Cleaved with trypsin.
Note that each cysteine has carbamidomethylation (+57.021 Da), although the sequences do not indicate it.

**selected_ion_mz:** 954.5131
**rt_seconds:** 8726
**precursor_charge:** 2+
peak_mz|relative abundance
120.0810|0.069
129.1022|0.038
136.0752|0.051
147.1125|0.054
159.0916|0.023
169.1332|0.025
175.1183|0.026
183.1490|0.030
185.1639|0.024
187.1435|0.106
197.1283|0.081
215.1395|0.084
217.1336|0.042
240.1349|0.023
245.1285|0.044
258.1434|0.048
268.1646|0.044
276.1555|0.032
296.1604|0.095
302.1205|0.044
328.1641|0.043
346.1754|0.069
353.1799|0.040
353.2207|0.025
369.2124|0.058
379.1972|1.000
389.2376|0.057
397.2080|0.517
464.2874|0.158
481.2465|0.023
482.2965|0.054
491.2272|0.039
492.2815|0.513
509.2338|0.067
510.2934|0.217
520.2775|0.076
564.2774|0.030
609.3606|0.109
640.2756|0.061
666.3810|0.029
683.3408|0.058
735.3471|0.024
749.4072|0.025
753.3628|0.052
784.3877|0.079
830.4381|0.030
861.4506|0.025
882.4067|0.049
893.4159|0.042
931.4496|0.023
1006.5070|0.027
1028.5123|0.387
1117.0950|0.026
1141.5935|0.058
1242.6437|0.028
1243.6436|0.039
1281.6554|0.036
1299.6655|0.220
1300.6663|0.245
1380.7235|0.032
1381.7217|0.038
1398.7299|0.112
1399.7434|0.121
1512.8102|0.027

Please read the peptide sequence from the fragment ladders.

Precursor (2+) at m/z 954.5131: neutral mass 1907.012 Da.

The y-ion series, read from the C-terminus, with a start of 19.018 (water plus a proton):
y1 147.1125: +128.0947 = K
y2 276.1555: +129.0430 = E
y3 389.2376: +113.0821 = L/I
y4 520.2775: +131.0399 = M
y5 683.3408: +163.0633 = Y
y6 784.3877: +101.0469 = T
y7 931.4496: +147.0619 = F
y8 1028.5123: +97.0627 = P
y9 1141.5935: +113.0812 = L/I
y10 1242.6437: +101.0502 = T
y11 1299.6655: +57.0218 = G
y12 1398.7299: +99.0644 = V
MH+ exceeds the last y ion by 509.29, corresponding to an unread stretch

With a proton (1.007) as the starting point, the b ladder from the N-terminus reads:
b? 296.1604: +295.1531 = an unread stretch
b? 397.2080: +101.0476 = T
b? 510.2934: +113.0854 = L/I
b? 609.3606: +99.0672 = V
b? 666.3810: +57.0204 = G

These steps get as far as {295.1531}TLVGTLPFTYMLEK, leaving the gaps open. L = Leu or Ile.

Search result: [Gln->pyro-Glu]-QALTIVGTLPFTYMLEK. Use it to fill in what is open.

The gap of 295.1531 is [Gln->pyro-Glu]-QAL, calculated 295.153.
Peptide mass: 1907.011 Da (calculated).

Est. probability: 99%
Peak labels:
147.11 → y1
276.16 → y2
389.24 → y3
520.28 → y4
683.34 → y5
784.39 → y6
931.45 → y7
1028.51 → y8
1141.59 → y9
1242.64 → y10
1299.67 → y11
1398.73 → y12
296.16 → b3
397.21 → b4
510.29 → b5
609.36 → b6
666.38 → b7
129.10 → y1-H2O
258.14 → y2-H2O
1281.66 → y11-H2O
1380.72 → y12-H2O
379.20 → b4-H2O
492.28 → b5-H2O
268.16 → a3
369.21 → a4
482.30 → a5
187.14 → int LT-CO
197.13 → int LT-H2O
215.14 → int LT
217.13 → int PF-CO
245.13 → int PF
328.16 → int PFT-H2O
346.18 → int PFT
640.28 → int PFTYM
753.36 → int PFTYML
120.08 → imm. F
136.08 → imm. Y
1243.64 → y10+i
1300.67 → y11+i
1381.72 → y12-H2O+i
1399.74 → y12+i